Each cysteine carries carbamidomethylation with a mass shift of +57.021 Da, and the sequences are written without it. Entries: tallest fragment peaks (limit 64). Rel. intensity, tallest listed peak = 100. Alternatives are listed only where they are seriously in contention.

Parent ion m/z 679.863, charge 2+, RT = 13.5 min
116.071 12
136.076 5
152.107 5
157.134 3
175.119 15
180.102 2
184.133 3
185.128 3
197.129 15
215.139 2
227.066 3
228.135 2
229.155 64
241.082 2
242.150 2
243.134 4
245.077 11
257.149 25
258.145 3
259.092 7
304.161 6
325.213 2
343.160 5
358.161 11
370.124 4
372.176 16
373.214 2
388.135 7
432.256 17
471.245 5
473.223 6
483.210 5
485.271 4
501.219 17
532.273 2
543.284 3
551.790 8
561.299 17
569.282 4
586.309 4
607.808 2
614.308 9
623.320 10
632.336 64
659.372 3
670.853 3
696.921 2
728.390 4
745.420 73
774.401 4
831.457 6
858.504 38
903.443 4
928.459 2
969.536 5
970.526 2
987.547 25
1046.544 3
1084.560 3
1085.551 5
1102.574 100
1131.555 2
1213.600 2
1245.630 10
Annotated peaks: 157.134 [internal LA-CO], 175.119 [y1], 185.128 [internal LA], 215.139 [internal EL-CO], 227.066 [internal DE-H2O], 229.155 [a2], 241.082 [internal E[Methyl]D-H2O], 243.134 [internal EL], 245.077 [internal DE], 257.149 [b2], 258.145 [internal EK], 259.092 [internal E[Methyl]D], 304.161 [y2], 358.161 [internal DEL], 370.124 [internal E[Methyl]DE-H2O], 372.176 [b3], 373.214 [y6++], 388.135 [internal E[Methyl]DE], 432.256 [y3], 471.245 [internal DELL], 473.223 [a4], 483.210 [b4-H2O], 485.271 [y8-H2O++], 501.219 [b4], 543.284 [y4-H2O], 551.790 [y9++], 561.299 [y4], 586.309 [a5], 614.308 [b5], 623.320 [y10++], 632.336 [y5], 670.853 [precursor-H2O++], 728.390 [y6-NH3], 745.420 [y6], 858.504 [y7], 969.536 [y8-H2O], 970.526 [y8-NH3], 987.547 [y8], 1084.560 [y9-H2O], 1085.551 [y9-NH3], 1102.574 [y9], 1245.630 [y10]
Assignment: LE[Methyl]DELLAEKER (confidence 90%)
Mods: methylation on E2
Formula: C58H99N15O22
Monoisotopic mass: 1357.7089 Da
Cleavages seen: 10 of 10
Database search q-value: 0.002
Residues whose order the peaks leave open: none

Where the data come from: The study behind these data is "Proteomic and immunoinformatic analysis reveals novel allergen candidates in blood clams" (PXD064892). The sample was digested using trypsin. The mass spectrometer used for acquisition was Orbitrap Exploris 240.